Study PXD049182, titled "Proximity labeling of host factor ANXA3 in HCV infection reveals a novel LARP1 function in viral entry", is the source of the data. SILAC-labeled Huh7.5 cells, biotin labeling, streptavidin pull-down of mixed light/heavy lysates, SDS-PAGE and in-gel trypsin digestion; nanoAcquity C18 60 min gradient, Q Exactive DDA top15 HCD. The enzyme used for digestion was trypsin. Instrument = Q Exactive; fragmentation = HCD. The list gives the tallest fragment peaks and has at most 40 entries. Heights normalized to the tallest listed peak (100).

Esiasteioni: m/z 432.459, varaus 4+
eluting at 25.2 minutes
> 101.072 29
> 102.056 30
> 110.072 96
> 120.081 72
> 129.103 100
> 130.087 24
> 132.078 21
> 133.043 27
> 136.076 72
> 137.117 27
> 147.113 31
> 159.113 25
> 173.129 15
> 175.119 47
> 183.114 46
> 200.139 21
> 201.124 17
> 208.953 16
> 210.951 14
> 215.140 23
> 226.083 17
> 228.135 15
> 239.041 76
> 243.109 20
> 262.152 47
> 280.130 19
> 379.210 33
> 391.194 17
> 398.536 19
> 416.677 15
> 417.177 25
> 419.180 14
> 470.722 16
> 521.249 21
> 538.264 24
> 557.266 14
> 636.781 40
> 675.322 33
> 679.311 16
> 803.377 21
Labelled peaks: 175.119 [y1], 262.152 [y2], 391.194 [y3], 538.264 [y4], 675.322 [y5], 803.377 [y6], 470.722 [y7++], 521.249 [y8++], 636.781 [y10++], 228.135 [b2], 200.139 [a2], 101.072 [imm(Q)], 102.056 [imm(E)], 110.072 [imm(H)], 120.081 [imm(F)], 133.043 [imm(C(cam))]
ID: LNQVC[Carbamidomethyl]ATHQHFESR
Certainty: very high
Not ruled out: none found
Mods: carbamidomethylation on C5
Calculated mass: 1725.8005 Da
Explained intensity: 44%
Cleavages seen: 10 of 13
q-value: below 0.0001
Precursor neutral mass: 1725.807 Da